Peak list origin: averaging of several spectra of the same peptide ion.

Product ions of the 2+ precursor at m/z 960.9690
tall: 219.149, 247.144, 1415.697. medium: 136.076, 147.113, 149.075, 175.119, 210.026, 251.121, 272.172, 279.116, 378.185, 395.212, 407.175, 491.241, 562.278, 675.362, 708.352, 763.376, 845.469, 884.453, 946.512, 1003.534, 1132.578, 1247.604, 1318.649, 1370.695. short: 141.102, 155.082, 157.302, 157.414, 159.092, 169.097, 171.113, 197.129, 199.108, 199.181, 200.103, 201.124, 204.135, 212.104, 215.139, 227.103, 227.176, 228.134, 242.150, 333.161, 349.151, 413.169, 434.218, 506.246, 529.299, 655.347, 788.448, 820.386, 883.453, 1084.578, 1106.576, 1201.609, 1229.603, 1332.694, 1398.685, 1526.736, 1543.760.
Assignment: VFMQPAS[Formyl]EGTGIIAGGAMR
Probability correct: 0.99
Modified residues: formylation on S7 | Calculated monoisotopic mass: 1919.9234 Da | Matched intensity: 75% | Residues whose order the peaks leave open: V1-F2, G16-M18
Annotated peaks:
y1: 175.12
y4: 434.22
y5: 491.24
y6: 562.28
y7: 675.36
y8: 788.45
y9: 845.47
y10: 946.51
y11: 1003.53
y12: 1132.58
y13: 1247.60
y14: 1318.65
y15: 1415.70
y15^2: 708.35
y16: 1543.76
b2: 247.14
b3: 378.19
b4: 506.25
y13-18: 1229.60
y16-18^2: 763.38
b16-18: 1526.74
a2: 219.15
PA-28 internal: 141.10
PA internal: 169.10
GI internal: 171.11
II-28 internal: 199.18
II internal: 227.18
IAG internal: 242.15
FM-28 internal: 251.12
FM internal: 279.12
FMQ internal: 407.18
PAS[Formyl]E internal: 413.17

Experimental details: This one is from Escherichia coli. Fragmented using HCD.